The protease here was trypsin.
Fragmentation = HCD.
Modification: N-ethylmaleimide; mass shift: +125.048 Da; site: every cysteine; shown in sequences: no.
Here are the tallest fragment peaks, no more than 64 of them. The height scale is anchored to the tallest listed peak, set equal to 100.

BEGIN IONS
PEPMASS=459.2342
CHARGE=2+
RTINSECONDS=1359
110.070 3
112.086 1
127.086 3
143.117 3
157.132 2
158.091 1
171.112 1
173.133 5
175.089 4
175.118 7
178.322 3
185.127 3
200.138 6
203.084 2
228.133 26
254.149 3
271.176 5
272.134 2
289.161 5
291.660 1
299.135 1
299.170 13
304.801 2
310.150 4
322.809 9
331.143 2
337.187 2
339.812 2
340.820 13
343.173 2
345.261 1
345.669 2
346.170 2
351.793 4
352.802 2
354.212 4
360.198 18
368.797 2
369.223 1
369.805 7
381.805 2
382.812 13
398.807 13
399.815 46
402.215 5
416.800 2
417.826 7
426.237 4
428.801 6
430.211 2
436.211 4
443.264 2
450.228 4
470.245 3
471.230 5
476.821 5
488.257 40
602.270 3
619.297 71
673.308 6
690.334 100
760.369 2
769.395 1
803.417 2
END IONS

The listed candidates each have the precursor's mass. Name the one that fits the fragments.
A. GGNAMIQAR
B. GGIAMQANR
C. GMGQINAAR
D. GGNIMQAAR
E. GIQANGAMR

Option B, GGIAMQANR. Counting the matched b and y ions gives 3 for A, 13 for B, 1 for C, 3 for D and 5 for E.

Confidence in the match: near certain
Peaks accounted for: 175.118 is y(1), 289.161 is y(2), 360.198 is y(3), 488.257 is y(4), 619.297 is y(5), 310.150 is y(5)^2, 690.334 is y(6), 345.669 is y(6)^2, 803.417 is y(7), 402.215 is y(7)^2, 228.133 is b(3), 299.170 is b(4), 430.211 is b(5), 158.091 is y(1)-NH3, 272.134 is y(2)-NH3, 343.173 is y(3)-NH3, 470.245 is y(4)-H2O, 471.230 is y(4)-NH3, 602.270 is y(5)-NH3, 673.308 is y(6)-NH3, 200.138 is a(3), 271.176 is a(4), 450.228 is prec-H2O^2, 143.117 is internal-GI-CO, 157.132 is internal-IA-CO, 171.112 is internal-GI, 175.089 is internal-AM-CO, 185.127 is internal-IA, 203.084 is internal-AM, 331.143 is internal-AMQ, 112.086 is imm(R-NH3)